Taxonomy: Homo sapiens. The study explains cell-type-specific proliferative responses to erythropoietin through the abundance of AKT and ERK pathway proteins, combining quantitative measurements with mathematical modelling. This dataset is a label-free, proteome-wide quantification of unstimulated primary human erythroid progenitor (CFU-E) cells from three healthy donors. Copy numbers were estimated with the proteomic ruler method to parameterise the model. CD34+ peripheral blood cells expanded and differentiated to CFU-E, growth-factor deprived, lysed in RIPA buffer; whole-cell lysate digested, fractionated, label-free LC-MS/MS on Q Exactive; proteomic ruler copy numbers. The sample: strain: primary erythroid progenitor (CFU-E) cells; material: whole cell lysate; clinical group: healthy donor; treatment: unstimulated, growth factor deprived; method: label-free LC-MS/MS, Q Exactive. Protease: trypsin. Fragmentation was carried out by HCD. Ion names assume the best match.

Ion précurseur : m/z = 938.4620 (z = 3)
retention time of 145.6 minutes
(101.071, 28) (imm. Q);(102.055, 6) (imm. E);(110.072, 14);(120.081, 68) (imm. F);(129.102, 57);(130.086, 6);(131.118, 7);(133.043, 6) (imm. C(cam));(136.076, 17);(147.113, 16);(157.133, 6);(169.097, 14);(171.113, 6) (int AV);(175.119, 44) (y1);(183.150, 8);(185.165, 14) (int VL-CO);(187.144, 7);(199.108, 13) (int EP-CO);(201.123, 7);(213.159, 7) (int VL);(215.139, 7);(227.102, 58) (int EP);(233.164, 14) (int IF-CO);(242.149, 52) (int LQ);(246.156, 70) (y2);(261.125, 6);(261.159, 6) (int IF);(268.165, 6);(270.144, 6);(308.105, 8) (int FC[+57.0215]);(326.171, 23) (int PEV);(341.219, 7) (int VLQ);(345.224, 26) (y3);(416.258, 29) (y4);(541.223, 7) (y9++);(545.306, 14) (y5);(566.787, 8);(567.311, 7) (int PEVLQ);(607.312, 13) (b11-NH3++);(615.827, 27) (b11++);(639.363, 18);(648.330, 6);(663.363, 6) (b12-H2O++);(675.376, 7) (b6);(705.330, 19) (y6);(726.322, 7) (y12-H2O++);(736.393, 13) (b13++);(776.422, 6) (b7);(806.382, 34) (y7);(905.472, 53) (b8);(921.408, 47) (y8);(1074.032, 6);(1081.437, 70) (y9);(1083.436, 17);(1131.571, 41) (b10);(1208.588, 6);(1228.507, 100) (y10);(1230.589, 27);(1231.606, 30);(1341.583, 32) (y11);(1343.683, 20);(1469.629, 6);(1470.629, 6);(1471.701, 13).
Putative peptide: KLQTGFTEPEVLQIFC[+57.0215]DTC[+57.0215]EAVAR selected as M+1
Match probability: 0.90
PTMs: carbamidomethylation on C16 and carbamidomethylation on C19
Formula: C122H194N32O40S2
Matched intensity: 74%
Backbone bonds with an ion: 16 of 23
Protein's organism: Homo sapiens
Neutral mass: 2812.364 Da (M+1 peak)